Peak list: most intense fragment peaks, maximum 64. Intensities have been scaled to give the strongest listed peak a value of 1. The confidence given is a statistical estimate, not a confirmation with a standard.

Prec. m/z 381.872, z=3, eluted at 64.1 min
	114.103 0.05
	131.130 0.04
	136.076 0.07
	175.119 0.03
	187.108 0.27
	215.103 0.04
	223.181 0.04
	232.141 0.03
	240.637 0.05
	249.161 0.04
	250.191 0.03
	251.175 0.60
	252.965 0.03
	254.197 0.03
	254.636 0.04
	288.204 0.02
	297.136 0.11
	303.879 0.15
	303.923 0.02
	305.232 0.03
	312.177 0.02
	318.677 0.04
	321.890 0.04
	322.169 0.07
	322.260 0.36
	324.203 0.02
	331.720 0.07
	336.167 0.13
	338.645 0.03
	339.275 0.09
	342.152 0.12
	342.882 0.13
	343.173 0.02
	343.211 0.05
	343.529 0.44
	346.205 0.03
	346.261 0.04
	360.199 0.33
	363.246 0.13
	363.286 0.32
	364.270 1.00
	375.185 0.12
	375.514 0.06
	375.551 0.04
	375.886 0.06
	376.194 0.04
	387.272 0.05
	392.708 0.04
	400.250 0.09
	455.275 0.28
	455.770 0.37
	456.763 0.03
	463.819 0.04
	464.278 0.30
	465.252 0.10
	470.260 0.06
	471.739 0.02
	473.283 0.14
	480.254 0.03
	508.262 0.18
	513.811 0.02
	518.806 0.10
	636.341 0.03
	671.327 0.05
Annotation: y8^3 343.529, y3 360.199, y4-18 455.275, a2 187.108, b4 508.262, y4 473.283, b5^2 336.167, y7^2 465.252, immonium Y 136.076, a3 343.211, b5 671.327, y5^2 318.677, b2 215.103, b6^2 392.708, precursor-17^3 376.194, b4^2 254.636, y1 175.119, y5 636.341, y2 232.141, y3-17 343.173
Call: DVRHYLQGR
Confidence: 0.99
Modified residues: none; Matched intensity: 32%; Organism: Homo sapiens; Neutral mass: 1142.594 Da; Stretches of unproven order: R3-H4

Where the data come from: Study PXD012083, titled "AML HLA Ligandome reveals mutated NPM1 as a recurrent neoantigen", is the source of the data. Species: Homo sapiens. Protease: none. Fragmentation was carried out by CID.